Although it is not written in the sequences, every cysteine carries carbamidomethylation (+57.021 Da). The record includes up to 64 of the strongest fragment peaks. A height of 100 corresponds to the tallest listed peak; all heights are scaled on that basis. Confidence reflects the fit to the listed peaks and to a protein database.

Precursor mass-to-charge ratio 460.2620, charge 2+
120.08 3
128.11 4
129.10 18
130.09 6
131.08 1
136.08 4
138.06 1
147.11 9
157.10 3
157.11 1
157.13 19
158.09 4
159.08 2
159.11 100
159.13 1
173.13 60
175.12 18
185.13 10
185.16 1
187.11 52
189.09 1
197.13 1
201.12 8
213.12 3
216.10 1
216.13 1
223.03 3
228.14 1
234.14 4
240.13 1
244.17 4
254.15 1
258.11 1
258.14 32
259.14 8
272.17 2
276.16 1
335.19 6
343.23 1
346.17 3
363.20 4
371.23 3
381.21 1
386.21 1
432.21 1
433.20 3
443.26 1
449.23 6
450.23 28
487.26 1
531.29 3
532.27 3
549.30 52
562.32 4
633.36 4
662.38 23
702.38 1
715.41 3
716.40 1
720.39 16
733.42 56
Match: SVAIVSSTR
P(correct): 0.99
Molecular formula: C38H70N12O14
Precursor error: -4.3 ppm
Intensity explained: 70%
Backbone bonds with an ion: 7 of 8
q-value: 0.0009
Source protein: Neuralized-like protein 4 (Neurl4, Q5NCX5)
Taxon: Mus musculus
Peak assignments: a2 = 159.11; y7 = 733.42; b2 = 187.11; y5 = 549.30; b3 = 258.14; y4 = 450.23; y6 = 662.38; internal-AI-CO = 157.13; y1 = 175.12; internal-AI = 185.13; y2-NH3 = 259.14; y1-NH3 = 158.09; y3 = 363.20; y7-H2O = 715.41; y4-NH3 = 433.20; y3-NH3 = 346.17; y5-NH3 = 532.27; b4 = 371.23; y5-H2O = 531.29; b3-H2O = 240.13; a4 = 343.23; internal-ST = 189.09; y2 = 276.16

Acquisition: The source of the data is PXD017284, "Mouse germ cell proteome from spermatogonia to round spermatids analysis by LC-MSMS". Organism: Mus musculus. Sample conditions: material: male germ cells; fraction: fraction 3. Proteins were subjected to digestion with trypsin. MS instrument: Q Exactive HF | fragmentation: HCD.